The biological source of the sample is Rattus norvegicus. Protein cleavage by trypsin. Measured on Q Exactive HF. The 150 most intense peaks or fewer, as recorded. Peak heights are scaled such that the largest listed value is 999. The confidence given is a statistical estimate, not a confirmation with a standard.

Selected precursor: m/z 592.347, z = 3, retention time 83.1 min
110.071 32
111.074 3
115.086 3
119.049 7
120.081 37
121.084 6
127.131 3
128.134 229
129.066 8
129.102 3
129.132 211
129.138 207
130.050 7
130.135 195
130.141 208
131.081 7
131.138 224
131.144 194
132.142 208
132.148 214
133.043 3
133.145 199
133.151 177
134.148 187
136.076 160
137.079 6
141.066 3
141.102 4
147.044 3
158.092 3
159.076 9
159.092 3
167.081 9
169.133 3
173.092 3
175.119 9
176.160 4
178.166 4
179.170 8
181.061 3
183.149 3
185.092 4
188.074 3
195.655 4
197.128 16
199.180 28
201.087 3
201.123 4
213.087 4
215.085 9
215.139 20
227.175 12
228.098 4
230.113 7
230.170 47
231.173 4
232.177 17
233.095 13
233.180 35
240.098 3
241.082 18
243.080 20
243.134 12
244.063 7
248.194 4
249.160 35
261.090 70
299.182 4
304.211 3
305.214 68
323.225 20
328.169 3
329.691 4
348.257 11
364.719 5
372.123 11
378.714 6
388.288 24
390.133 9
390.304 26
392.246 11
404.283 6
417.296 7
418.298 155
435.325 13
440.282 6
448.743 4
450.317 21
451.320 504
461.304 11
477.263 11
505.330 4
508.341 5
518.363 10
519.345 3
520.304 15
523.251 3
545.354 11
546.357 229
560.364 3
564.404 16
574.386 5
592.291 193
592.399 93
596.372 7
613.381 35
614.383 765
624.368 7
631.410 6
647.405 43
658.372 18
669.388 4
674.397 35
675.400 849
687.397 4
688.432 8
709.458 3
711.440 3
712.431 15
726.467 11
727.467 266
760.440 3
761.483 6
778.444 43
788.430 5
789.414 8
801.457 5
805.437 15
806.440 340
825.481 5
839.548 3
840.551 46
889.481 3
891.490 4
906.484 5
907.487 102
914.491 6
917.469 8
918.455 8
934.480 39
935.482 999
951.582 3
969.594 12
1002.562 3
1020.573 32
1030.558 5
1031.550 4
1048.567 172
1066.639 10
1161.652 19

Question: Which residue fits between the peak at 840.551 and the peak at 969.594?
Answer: The residue matching the gap of 129.043 is glutamate (E), residue mass 129.043.

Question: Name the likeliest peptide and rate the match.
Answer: (+304.21)-LQEMEILYK(+304.21) (very high, 99%)

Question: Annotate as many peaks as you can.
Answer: reporter ion 127.13, reporter ion 128.13, reporter ion 129.13, reporter ion 129.14, reporter ion 130.14, reporter ion 130.14, reporter ion 131.14, reporter ion 131.14, reporter ion 132.14, reporter ion 132.15, reporter ion 133.15, reporter ion 133.15, reporter ion 134.15, Y immonium 136.08, Y immonium M+1 137.08, int IL-CO 199.18, int EI-CO 215.14, int IL 227.18, int EM-CO 233.10, int EM-H2O 243.08, int EI 243.13, int EM 261.09, y2-NH3^2 299.18, tag ion 305.21, int EME-H2O 372.12, int EME 390.13, a1 390.30, b1 418.30, y1 451.32, a2 518.36, b2 546.36, y2-H2O 596.37, y2 614.38, a3 647.41, b3-NH3 658.37, b3 675.40, y3-H2O 709.46, y3 727.47, a4 778.44, b4-H2O 788.43, b4-NH3 789.41, b4 806.44, y4 840.55, a5 907.49, b5-H2O 917.47, b5-NH3 918.46, b5 935.48, y5-H2O 951.58, y5 969.59, a6 1020.57, b6-H2O 1030.56, b6 1048.57, b7 1161.65